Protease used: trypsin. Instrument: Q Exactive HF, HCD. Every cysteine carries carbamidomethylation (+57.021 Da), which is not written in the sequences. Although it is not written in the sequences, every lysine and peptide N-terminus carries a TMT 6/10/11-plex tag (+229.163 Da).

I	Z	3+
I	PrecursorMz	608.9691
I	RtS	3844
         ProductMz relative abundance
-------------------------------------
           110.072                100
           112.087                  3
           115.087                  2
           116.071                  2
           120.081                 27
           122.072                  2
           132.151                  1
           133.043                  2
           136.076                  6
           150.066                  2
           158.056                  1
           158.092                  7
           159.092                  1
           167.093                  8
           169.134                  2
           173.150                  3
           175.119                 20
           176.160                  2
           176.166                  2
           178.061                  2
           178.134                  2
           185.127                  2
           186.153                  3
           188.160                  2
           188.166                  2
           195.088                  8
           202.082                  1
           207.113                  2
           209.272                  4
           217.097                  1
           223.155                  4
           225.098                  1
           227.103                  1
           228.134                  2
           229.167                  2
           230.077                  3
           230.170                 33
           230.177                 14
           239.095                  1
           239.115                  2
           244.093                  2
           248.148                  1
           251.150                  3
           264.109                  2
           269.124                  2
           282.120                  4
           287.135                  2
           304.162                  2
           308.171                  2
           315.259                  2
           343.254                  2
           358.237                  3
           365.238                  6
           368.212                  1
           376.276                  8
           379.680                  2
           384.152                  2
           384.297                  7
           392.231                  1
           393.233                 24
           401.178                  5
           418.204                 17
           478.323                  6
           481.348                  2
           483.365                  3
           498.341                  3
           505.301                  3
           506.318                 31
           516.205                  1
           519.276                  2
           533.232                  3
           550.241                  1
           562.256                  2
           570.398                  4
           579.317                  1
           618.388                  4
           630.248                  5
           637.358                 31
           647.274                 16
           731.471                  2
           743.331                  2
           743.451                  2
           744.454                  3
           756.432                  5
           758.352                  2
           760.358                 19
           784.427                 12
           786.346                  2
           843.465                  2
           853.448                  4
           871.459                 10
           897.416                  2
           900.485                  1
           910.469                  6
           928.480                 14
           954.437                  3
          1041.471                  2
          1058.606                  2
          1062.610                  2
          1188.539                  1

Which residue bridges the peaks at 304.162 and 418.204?
Observed 114.042, residue mass 114.043, matched to asparagine (N).

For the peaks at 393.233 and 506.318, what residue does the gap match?
The step is 113.085; leucine or isoleucine (L/I) has residue mass 113.084 and matches it.

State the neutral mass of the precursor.
Result 1823.885 Da; calc: (m/z − 1.00728) × 3.

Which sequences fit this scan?
YIMFSGHLNDNER
How sure: secure, 99%
Next best: none found

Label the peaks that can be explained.
110.072 immonium H, 112.087 immonium R-17, 120.081 immonium F, 136.076 immonium Y, 158.092 y(1)-17, 167.093 GH-28 internal, 175.119 y(1), 195.088 GH internal, 202.082 ND-28 internal, 223.155 HL-28 internal, 228.134 LN internal, 230.077 ND internal, 230.170 tag ion, 244.093 NE internal, 251.150 HL internal, 264.109 SGH-18 internal, 282.120 SGH internal, 287.135 y(2)-17, 304.162 y(2), 308.171 GHL internal, 365.238 a(1), 393.233 b(1), 401.178 y(3)-17, 418.204 y(3), 478.323 a(2), 506.318 b(2), 516.205 y(4)-17, 533.232 y(4), 630.248 y(5)-17, 637.358 b(3), 647.274 y(5), 743.331 y(6)-17, 756.432 a(4), 760.358 y(6), 784.427 b(4), 843.465 a(5), 853.448 b(5)-18, 871.459 b(5), 897.416 y(7), 900.485 a(6), 910.469 b(6)-18, 928.480 b(6), 954.437 y(8), 1041.471 y(9), 1188.539 y(10)

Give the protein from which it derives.
Importin-9 (IPO9, Q96P70), residues 1021 to 1033.

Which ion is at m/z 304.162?
Assignment for m/z 304.162: y(2), i.e. the last 2 residues (ER), charge 1+.